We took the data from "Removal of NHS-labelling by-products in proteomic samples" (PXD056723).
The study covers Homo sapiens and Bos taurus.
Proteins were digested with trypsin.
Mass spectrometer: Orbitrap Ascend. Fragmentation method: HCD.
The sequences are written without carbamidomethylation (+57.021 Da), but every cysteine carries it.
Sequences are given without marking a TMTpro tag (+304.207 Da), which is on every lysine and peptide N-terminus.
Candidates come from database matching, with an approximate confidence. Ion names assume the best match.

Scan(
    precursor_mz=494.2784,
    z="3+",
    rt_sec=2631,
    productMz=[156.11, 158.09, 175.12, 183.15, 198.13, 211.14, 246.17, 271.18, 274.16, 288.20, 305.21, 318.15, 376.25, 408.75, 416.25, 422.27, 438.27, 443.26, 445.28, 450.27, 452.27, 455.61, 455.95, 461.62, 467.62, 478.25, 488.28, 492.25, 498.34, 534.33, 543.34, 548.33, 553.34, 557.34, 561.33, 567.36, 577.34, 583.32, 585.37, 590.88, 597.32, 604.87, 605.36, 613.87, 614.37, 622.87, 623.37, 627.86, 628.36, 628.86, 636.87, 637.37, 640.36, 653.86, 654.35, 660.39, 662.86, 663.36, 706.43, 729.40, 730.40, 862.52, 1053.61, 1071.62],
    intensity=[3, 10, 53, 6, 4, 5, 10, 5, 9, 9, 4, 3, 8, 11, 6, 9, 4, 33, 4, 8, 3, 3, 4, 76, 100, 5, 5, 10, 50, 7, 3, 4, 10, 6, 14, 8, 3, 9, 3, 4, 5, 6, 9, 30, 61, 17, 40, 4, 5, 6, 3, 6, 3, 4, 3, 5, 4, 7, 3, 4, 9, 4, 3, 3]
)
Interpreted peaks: 175.12: y1 | 288.20: y2 | 498.34: y4 | 376.25: b1 | 561.33: b3 | 660.39: b4 | 408.75: b5++ | 492.25: b6++ | 597.32: b8++ | 653.86: b9++ | 158.09: y1-NH3 | 271.18: y2-NH3 | 567.36: y5-H3PO4 | 443.26: b6-H3PO4++ | 548.33: b8-H3PO4++ | 604.87: b9-H3PO4++ | 461.62: parent-H3PO4+++ | 488.28: parent-H2O+++ | 183.15: internal PL-CO | 211.14: internal PL | 305.21: cleaved tag
Best hit: AQGVRS[Phospho]PLLR (99%)
Mods: phosphorylation on S6 | Intensity explained: 43% | Bonds covered: 7 of 9 | Order not shown by the fragments: Q2-G3, P7-L8